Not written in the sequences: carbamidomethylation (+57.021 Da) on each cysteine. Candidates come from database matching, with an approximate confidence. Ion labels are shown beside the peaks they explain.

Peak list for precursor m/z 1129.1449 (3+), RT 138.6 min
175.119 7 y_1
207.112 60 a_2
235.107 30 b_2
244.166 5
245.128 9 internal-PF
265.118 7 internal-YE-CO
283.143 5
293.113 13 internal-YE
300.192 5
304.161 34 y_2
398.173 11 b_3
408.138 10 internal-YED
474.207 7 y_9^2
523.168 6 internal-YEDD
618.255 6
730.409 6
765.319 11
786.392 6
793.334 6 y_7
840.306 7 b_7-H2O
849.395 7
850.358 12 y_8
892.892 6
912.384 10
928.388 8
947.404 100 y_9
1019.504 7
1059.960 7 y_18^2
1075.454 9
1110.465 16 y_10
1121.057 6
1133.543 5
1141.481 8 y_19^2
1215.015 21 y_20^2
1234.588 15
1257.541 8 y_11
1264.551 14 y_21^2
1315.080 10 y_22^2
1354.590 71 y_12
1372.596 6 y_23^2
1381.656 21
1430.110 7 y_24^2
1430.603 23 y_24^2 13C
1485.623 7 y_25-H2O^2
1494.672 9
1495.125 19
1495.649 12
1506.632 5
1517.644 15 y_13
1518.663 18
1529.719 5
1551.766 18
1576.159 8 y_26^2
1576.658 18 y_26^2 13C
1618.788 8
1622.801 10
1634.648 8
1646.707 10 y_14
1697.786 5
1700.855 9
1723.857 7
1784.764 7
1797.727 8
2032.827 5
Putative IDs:
  SFYEDDTVFYFSTHEYPFYPGTGSEDER (confidence 99%)
Mods: none | Molecular formula: C156H201N33O53 | Theoretical neutral mass: 3384.4047 Da | Precursor mass error: +2.4 ppm | Share of listed intensity explained: 66% | Backbone bonds with an ion: 19 of 27 | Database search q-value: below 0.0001 | Organism: Aquifex aeolicus | Neutral mass: 3384.413 Da

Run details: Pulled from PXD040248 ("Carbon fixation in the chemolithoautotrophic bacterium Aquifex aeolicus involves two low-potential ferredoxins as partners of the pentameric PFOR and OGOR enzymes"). Organism: Aquifex aeolicus. Experimental condition: strain: VF5; material: cells; medium: SME mineral medium with thiosulfate under H2/CO2; time: late exponential phase; extract: total protein extract (5% SDS), S-Trap digestion. Proteins were cut into peptides with trypsin. How were the spectra acquired? On Q Exactive, using HCD.